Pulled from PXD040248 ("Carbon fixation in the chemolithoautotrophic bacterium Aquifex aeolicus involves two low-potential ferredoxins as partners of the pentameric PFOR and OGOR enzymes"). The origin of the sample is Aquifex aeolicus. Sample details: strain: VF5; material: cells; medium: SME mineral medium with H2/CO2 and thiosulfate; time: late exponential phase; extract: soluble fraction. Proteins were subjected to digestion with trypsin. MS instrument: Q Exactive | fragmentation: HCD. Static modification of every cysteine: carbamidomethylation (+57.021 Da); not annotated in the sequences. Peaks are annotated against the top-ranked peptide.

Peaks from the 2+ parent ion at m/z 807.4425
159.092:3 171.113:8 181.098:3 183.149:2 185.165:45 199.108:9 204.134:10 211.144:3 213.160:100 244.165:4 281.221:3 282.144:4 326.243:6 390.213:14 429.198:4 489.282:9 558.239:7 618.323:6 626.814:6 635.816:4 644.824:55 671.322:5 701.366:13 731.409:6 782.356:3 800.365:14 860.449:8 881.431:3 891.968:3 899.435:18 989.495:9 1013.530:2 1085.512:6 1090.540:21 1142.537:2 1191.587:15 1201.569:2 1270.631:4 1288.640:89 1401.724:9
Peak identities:
ion	m/z
y_2+	204.134
y_3+	390.213
y_4+	489.282
y_5+	618.323
y_6+	731.409
y_7+	860.449
y_8+	989.495
y_9+	1090.540
y_10+	1191.587
y_11+	1288.640
y_11++	644.824
y_12+	1401.724
y_12++	701.366
b_2+	213.160
b_3+	326.243
y_11-H2O+	1270.631
y_11-H2O++	635.816
a_2+	185.165
int PT-CO	171.113
int PT-H2O	181.098
int IP-CO	183.149
int PT	199.108
int IP	211.144
int PTTE	429.198
int PTTEE	558.239
int PTTEEL	671.322
imm. W	159.092
Likeliest peptide: IVIPTTEELEVWGK [firm]
Modified residues: none
Error: -0.5 ppm
Bond coverage: 11 of 13
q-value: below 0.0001